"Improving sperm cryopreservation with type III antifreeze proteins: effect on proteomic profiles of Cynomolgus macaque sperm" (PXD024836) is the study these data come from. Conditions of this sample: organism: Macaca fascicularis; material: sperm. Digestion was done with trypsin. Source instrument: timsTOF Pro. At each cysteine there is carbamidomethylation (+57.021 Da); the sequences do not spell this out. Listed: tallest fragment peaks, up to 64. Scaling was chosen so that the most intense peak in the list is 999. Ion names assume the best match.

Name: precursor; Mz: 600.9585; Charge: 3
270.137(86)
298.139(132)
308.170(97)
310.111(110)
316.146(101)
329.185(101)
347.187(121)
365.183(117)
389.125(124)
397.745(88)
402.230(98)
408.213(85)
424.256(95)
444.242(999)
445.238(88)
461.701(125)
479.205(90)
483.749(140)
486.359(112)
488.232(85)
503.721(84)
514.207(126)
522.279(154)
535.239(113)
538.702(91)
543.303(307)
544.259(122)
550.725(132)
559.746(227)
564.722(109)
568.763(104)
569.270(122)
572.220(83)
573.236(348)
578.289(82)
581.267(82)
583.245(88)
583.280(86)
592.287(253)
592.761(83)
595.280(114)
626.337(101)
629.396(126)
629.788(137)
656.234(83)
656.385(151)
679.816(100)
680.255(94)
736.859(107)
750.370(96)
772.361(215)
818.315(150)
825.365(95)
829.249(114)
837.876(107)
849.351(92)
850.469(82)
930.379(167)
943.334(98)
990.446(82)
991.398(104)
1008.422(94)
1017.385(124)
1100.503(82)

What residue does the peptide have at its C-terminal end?
K, that is, lysine.

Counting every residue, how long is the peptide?
The peptide has 17 residues.

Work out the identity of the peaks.
347.187 (y3 +AEK), 444.242 (y4 +P), 543.303 (y5 +V), 656.385 (y6 +L), 850.469 (y8 +GH), 736.859 (y14^2), 772.361 (y15^2 +A), 329.185 (b3 +KEA), 1008.422 (b10), 573.236 (b11^2 +H), 629.788 (b12^2 +L), 991.398 (b10-NH3), 564.722 (b11-NH3^2), 595.280 (parent-NH3^3), 298.139 (internal PAE), 308.170 (internal GHL), 310.111 (internal DGH), 389.125 (internal TDDG)

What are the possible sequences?
KEAFGSTDDGHLVPAEK [99%]